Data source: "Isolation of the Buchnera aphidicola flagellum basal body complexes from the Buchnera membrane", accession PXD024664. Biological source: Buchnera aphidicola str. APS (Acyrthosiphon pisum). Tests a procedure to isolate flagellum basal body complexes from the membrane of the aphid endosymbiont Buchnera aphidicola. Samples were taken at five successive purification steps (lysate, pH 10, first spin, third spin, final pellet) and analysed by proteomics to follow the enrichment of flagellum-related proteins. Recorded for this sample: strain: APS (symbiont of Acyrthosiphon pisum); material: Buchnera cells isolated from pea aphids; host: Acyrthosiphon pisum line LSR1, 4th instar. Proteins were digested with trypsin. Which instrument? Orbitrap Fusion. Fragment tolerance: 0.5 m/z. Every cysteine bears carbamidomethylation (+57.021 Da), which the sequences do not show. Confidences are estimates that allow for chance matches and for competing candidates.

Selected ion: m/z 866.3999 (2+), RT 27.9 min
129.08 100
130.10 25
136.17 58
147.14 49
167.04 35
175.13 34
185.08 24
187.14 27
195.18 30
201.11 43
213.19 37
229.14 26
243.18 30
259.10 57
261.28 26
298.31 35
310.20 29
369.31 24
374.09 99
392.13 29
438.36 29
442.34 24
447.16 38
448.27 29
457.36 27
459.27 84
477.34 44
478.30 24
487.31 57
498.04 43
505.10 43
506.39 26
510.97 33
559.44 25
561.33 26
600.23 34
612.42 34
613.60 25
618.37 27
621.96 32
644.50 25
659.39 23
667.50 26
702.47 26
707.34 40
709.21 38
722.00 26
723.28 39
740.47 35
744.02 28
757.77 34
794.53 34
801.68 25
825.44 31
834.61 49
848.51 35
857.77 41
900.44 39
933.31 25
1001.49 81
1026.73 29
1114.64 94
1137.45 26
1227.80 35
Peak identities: 147.14 [y1 +K]; 612.42 [y6]; 740.47 [y7 +Q]; 900.44 [y8 +C]; 1001.49 [y9 +T]; 1114.64 [y10 +I]; 1227.80 [y11 +I]; 392.13 [b3 +EM[+15.9949]D]; 505.10 [b4 +I]; 618.37 [b5 +I]; 129.08 [y1-H2O]; 259.10 [b2-H2O]; 374.09 [b3-H2O]; 487.31 [b4-H2O]; 600.23 [b5-H2O]; 857.77 [precursor-H2O(2+)]; 136.17 [immonium Y]
Best candidate: EM[+15.9949]DIIITCQGGSYTK 0.99
PTMs: oxidation on M2; Theoretical neutral mass: 1730.7855 Da; Precursor mass error: -0.2 ppm; Intensity explained: 38%; Bonds covered: 8 of 14; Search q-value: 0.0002; Protein match: Aspartate-semialdehyde dehydrogenase (asd, P57523); Order taken from the database: E1-D3, G10-T14